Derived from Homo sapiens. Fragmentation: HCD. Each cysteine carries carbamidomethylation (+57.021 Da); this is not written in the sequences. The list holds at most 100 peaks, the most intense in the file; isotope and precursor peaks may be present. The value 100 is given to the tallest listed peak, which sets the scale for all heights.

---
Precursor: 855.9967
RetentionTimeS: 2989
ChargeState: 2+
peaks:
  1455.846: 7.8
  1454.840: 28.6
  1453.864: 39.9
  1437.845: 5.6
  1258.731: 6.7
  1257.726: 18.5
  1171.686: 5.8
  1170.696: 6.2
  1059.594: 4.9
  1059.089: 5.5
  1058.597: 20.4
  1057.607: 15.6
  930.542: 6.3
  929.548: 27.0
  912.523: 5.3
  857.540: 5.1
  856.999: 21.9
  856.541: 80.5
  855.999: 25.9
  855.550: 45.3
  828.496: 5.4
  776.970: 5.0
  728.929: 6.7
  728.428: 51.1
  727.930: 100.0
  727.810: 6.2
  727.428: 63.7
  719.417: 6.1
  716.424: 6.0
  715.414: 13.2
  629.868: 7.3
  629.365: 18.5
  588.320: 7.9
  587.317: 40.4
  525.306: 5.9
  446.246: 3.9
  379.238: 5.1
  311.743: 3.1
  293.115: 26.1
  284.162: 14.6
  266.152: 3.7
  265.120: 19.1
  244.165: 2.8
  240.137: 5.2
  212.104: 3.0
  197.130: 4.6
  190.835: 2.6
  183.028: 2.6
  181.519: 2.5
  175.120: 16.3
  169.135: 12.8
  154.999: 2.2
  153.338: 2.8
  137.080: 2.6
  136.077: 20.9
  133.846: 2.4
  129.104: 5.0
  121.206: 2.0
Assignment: ASVPVSLQTLKPVTDR (prob. 0.99)
PTMs: none; Matched intensity: 59%; Backbone bonds with an ion: 10 of 15; Precursor neutral mass: 1709.979 Da
Ions assigned: y1 (175.120); y5 (587.317); y6 (715.414); y7 (828.496); y8 (929.548); y9 (1057.607); y10 (1170.696); y11 (1257.726); y11^2 (629.365); y13 (1453.864); y13^2 (727.428); y14^2 (776.970); y8-NH3 (912.523); b3-H2O (240.137); precursor^2 (855.999); int(VP-CO) (169.135); int(VP) (197.130); int(SVP-H2O) (266.152); int(SVP) (284.162); int(PVSLQ) (525.306); y5 isotope (588.320); y11^2 isotope (629.868); y13^2 isotope (727.930); y13^2 2nd isotope (728.428); y13^2 3rd isotope (728.929); y11 isotope (1258.731)